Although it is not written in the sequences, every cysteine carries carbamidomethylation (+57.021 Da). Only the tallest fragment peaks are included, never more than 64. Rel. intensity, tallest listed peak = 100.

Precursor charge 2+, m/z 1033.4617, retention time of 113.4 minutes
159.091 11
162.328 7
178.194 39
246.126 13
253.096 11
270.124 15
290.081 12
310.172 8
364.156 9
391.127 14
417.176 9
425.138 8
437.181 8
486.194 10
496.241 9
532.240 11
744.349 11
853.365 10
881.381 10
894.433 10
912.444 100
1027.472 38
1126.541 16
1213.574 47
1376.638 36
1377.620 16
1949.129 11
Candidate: WTECLYSVDPATFDAYK
Match confidence: almost certain
Modified residues: only the fixed ones
Molecular formula: C95H132N20O30S
Calculated monoisotopic mass: 2064.9139 Da
Precursor mass error: -2.4 ppm
Backbone bonds with an ion: 9 of 16
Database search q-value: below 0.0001
Species: Homo sapiens
Observed mass: 2064.909 Da
Identified fragments: 912.444 = y(8), 1213.574 = y(11), 1027.472 = y(9), 1376.638 = y(12), 1126.541 = y(10), 270.124 = b(2)-H2O, 391.127 = int TEC, 290.081 = int EC, 532.240 = int PATFD, 159.091 = immonium W, 744.349 = y(6), 894.433 = y(8)-H2O, 881.381 = y(15)-NH3++, 853.365 = b(6), 496.241 = y(4), 417.176 = b(3), 310.172 = y(2)

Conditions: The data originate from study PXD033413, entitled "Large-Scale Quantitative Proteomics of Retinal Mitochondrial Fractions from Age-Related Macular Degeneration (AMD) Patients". This sample is of Homo sapiens origin. Sample details: material: retinal pigment epithelium, organelle-enriched fraction; clinical group: no AMD (Minnesota Grading System stage 1). Enzyme used for proteolysis: trypsin. Instrument: Orbitrap Fusion Lumos.